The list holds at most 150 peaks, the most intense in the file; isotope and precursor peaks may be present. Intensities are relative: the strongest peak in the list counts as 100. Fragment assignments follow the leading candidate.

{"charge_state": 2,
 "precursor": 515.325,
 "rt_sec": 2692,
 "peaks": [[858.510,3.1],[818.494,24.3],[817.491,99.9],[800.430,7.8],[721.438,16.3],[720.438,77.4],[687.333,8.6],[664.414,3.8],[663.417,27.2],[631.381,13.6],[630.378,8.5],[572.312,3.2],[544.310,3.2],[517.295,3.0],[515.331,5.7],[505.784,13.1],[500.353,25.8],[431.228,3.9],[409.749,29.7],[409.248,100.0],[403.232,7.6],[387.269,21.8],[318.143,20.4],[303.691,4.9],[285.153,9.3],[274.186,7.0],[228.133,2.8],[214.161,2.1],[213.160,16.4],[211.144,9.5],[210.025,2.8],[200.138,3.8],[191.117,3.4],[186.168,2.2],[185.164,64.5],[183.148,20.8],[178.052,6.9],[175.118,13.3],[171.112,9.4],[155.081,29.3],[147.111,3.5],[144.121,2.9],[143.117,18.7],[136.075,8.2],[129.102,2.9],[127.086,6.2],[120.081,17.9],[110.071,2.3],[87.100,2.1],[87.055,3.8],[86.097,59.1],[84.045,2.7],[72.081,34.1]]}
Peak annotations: 175.118 (y1) | 274.186 (y2) | 387.269 (y3) | 500.353 (y4) | 663.417 (y5) | 720.438 (y6) | 817.491 (y7) | 409.248 (y7^2) | 213.160 (b2) | 185.164 (a2) | 127.086 (int(PG-CO)) | 155.081 (int(PG)) | 183.148 (int(LP-CO)) | 211.144 (int(LP)) | 318.143 (int(PGY)) | 431.228 (int(LPGY)) | 544.310 (int(PGYIL)) | 72.081 (imm V) | 86.097 (imm L/I) | 136.075 (imm Y) | 87.100 (imm L/I 13C) | 186.168 (a2 13C) | 214.161 (b2 13C) | 409.749 (y7^2 13C) | 721.438 (y6 13C) | 818.494 (y7 13C)
Hits: {"VLPGYILVR": "99%"}
Modifications: none
Calculated mass: 1028.6383 Da
Intensity explained: 80%
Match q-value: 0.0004
Source protein: Transcription termination/antitermination protein NusG (nusG, A0A9R0NR66)
Position in protein: 155-163
Precursor neutral mass: 1028.635 Da

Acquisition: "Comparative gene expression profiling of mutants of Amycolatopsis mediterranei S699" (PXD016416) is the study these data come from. Source species: Amycolatopsis mediterranei S699. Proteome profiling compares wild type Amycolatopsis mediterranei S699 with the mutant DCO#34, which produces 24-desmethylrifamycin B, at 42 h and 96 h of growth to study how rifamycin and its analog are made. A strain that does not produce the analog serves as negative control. Experimental condition: material: cells. Protein cleavage by trypsin. The mass spectrometer was Q Exactive.